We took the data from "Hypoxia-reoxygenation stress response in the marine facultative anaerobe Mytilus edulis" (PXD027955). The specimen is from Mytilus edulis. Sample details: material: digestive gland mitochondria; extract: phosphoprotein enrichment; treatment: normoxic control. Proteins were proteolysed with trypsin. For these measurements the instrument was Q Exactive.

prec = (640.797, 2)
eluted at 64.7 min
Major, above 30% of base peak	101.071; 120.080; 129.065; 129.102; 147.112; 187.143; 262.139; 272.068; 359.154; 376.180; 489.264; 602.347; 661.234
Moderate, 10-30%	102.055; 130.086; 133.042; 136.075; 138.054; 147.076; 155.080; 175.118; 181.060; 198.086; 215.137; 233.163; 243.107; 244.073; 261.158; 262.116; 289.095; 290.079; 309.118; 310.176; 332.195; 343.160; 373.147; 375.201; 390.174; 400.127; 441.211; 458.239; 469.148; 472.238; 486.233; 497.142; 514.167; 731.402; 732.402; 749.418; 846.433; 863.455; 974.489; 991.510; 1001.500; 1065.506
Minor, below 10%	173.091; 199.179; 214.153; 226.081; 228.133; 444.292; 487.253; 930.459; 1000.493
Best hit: EC(cam)QNFIINDK [99%]
Mods: carbamidomethylation on C2; Cleavages seen: 8 of 9; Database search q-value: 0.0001; Precursor neutral mass: 1279.579 Da
Peaks accounted for: 101.071 = imm Q; 102.055 = a1; 120.080 = imm F; 129.102 = y1-H2O; 130.086 = y1-NH3; 133.042 = imm C(cam); 147.112 = y1; 228.133 = int(IN); 233.163 = int(FI-CO); 243.107 = int(QN); 261.158 = int(FI); 262.116 = int(NF); 262.139 = y2; 272.068 = b2-H2O; 289.095 = int(C(cam)Q); 290.079 = b2; 343.160 = int(IND); 359.154 = y3-NH3; 375.201 = int(NFI); 376.180 = y3; 390.174 = int(QNF); 400.127 = b3-H2O; 472.238 = y4-NH3; 487.253 = y8-H2O^2; 489.264 = y4; 514.167 = b4-H2O; 602.347 = y5; 661.234 = b5-H2O; 731.402 = y6-H2O; 749.418 = y6; 846.433 = y7-NH3; 863.455 = y7; 974.489 = y8-NH3; 991.510 = y8